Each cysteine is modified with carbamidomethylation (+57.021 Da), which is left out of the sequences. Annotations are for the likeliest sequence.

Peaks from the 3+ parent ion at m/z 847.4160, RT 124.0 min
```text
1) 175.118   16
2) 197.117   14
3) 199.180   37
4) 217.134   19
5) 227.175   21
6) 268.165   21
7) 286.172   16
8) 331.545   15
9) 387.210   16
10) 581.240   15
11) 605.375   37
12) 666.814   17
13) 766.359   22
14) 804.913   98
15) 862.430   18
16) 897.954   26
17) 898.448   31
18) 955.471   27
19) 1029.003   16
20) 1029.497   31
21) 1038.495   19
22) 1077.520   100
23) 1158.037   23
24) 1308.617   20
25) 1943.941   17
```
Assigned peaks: [(175.118, "y1+"), (199.180, "a2+"), (227.175, "b2+"), (387.210, "b3+"), (605.375, "y5+"), (766.359, "b13-H2O++"), (804.913, "y13++"), (862.430, "y14++"), (897.954, "y15++"), (898.448, "y15++ 13C"), (955.471, "y16++"), (1029.003, "y17++"), (1029.497, "y17++ 13C"), (1077.520, "y18++")]
Plausible peptides:
- ILCPFDADGHYFIDRDGLLFR - 90%
Mods: only the fixed ones | Elemental formula: C117H170N30O32S | Precursor mass error: -2.2 ppm | Share of listed intensity explained: 72% | Bonds covered: 9 of 20 | Protein's organism: Homo sapiens | Observed mass: 2539.226 Da | Stretches of unproven order: G9-D16, G17-F20

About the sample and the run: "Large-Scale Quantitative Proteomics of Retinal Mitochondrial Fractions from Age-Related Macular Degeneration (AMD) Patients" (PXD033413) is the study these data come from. The biological material was derived from Homo sapiens. Experimental condition: material: retinal pigment epithelium, organelle-enriched fraction; clinical group: early AMD (Minnesota Grading System stage 2). The proteins had been digested by trypsin. Analysis was carried out on Orbitrap Fusion Lumos.